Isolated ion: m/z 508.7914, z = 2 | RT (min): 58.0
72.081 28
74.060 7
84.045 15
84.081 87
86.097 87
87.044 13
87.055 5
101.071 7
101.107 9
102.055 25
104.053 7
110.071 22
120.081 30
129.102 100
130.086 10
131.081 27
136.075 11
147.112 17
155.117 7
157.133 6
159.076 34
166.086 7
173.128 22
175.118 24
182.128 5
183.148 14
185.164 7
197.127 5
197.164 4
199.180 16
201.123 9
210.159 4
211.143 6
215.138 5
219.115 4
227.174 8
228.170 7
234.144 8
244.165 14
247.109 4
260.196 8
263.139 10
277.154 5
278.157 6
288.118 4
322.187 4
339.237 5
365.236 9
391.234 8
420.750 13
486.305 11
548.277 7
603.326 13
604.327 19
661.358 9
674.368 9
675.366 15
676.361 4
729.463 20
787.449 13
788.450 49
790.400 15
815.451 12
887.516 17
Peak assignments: 84.045 E-H2O immonium; 84.081 K-NH3 immonium; 86.097 L/I immonium; 101.107 K immonium; 102.055 E immonium; 120.081 F immonium; 129.102 y1-H2O; 130.086 y1-NH3; 131.081 a2; 147.112 y1; 159.076 b2; 244.165 y2; 288.118 b3; 339.237 int. PLK; 365.236 y6(2+); 391.234 y3; 420.750 y7-H2O(2+); 486.305 int. PLKF; 729.463 y6
Best candidate: SAEPLKFPK [confident]
Monoisotopic mass: 1015.5702 Da; Precursor error: -2.0 ppm; From protein: Polycomb protein SCMH1 (Scmh1, Q8K214); Protein's organism: Mus musculus; Precursor neutral mass: 1015.568 Da

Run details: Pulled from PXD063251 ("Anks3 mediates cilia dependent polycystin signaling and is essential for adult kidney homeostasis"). The biological source of the sample is Mus musculus. The study asks how Anks3 mediates cilia-dependent polycystin signaling in the kidney. Anks3 was immunoprecipitated from primary kidney cell cultures of an inducible Pkd1 conditional mouse line, with (Pkd1 knockout) or without (wild type) in vitro doxycycline induction, three mice each. The Anks3 interactors and phosphorylation changes were compared by label-free proteomics. Sample details: strain: Pkd1 flox/flox; Pax8rtTA; TetOCre; material: primary kidney cell culture; extract: anti-Anks3 immunoprecipitate, 75 kDa gel band. The peptides result from digestion with trypsin. Mass spectrometer: Q Exactive Plus.